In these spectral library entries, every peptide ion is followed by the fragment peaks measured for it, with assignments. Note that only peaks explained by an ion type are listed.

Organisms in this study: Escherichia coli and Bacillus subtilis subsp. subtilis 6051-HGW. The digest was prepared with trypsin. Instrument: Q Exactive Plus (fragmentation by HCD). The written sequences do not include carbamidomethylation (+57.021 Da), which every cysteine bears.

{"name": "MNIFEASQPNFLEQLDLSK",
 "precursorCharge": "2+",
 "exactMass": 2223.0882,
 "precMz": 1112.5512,
 "peaks": [[1865.9226, 8, "y16"], [1718.8489, 7, "y15"], [1589.8103, 18, "y14"], [1518.7827, 21, "y13"], [1431.7531, 7, "y12"], [1414.7269, 12, "y12-NH3"], [1303.6881, 100, "y11"], [1285.6781, 6, "y11-H2O"], [1206.6249, 5, "y10"], [945.5267, 7, "y8"], [832.4411, 7, "y7"], [793.3574, 3, "b7"], [729.3602, 3, "int. PNFLEQ"], [706.3242, 7, "b6"], [703.4009, 7, "y6"], [689.2999, 6, "b6-NH3"], [678.3262, 3, "a6"], [635.2888, 7, "b5"], [506.2434, 8, "b4"], [504.2447, 3, "int. NIFE"], [487.2284, 3, "int. QPNF"], [478.2501, 3, "a4"], [462.2587, 11, "y4"], [359.1744, 30, "b3"], [348.1555, 9, "int. FEA"], [347.2296, 5, "y3"], [331.1823, 3, "a3"], [277.1194, 6, "int. FE"], [261.1606, 3, "int. IF"], [246.0905, 48, "b2"], [234.1443, 6, "y2"], [228.1340, 5, "int. NI"]]}
Probability correct: 0.99

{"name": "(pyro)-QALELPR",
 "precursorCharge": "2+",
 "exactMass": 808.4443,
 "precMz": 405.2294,
 "peaks": [[514.2976, 22, "y4"], [496.2857, 8, "y4-H2O"], [425.2026, 2, "b4"], [385.2556, 46, "y3"], [314.1957, 2, "y5(2+)"], [296.1599, 9, "b3"], [272.1716, 39, "y2"], [268.1645, 8, "a3"], [255.1457, 5, "y2-NH3"], [243.1331, 17, "int. LE"], [215.1387, 7, "int. LE-CO"], [183.0765, 4, "b2"], [175.1189, 18, "y1"], [158.0929, 1, "y1-NH3"], [155.0818, 5, "a2"], [102.0554, 12, "E immonium"], [86.0970, 100, "L/I immonium"], [84.0448, 7, "a1"], [70.0658, 7, "P immonium"]]}
Probability correct: 0.99

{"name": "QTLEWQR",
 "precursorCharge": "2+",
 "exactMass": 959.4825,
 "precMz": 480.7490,
 "peaks": [[731.3823, 10, "y5"], [618.2980, 8, "y4"], [489.2569, 35, "y3"], [472.2382, 7, "b4"], [471.7451, 48, "precursor-H2O(2+)"], [303.1774, 8, "y2"], [212.1029, 10, "b2-H2O"], [175.1191, 23, "y1"], [86.0969, 100, "L/I immonium"], [84.0448, 7, "E-H2O immonium"]]}
Probability correct: 0.99

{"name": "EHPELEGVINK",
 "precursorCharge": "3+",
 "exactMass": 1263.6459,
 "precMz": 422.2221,
 "peaks": [[641.3568, 20, "y6-H2O"], [606.2866, 25, "b5"], [588.2719, 18, "b5-H2O"], [530.3300, 75, "y5"], [493.2026, 66, "b4"], [475.1924, 50, "b4-H2O"], [374.2379, 89, "y3"], [340.1858, 43, "int. PEL"], [322.1744, 13, "int. PEL-H2O"], [267.1085, 64, "b2"], [261.1550, 100, "y2"], [249.0985, 57, "b2-H2O"], [244.1285, 21, "y2-NH3"], [227.1029, 14, "int. PE"], [199.1078, 21, "int. PE-CO"], [147.1126, 44, "y1"], [129.1021, 95, "y1-H2O"], [110.0716, 26, "H immonium"], [102.0553, 92, "a1"]]}
Probability correct: 0.99

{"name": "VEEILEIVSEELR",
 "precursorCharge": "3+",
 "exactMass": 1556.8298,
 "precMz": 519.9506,
 "peaks": [[732.3862, 30, "y6"], [713.3675, 14, "b6"], [633.3192, 91, "y5"], [615.3113, 4, "y5-H2O"], [584.3317, 6, "b5"], [546.2846, 15, "y4"], [485.2606, 5, "int. EEIL"], [471.2443, 13, "b4"], [417.2481, 17, "y3"], [372.1764, 12, "int. EEI"], [358.1592, 20, "b3"], [356.2165, 4, "int. EIL"], [288.2030, 24, "y2"], [259.0921, 6, "int. EE"], [243.1336, 17, "int. EI"], [229.1177, 15, "b2"], [217.0823, 9, "int. SE"], [215.1388, 5, "int. EI-CO"], [201.1236, 10, "a2"], [189.0865, 4, "int. SE-CO"], [175.1185, 17, "y1"], [158.0919, 4, "y1-NH3"], [102.0552, 10, "E immonium"], [86.0969, 100, "L/I immonium"], [84.0448, 15, "E-H2O immonium"], [72.0814, 86, "V immonium"]]}
Probability correct: 0.99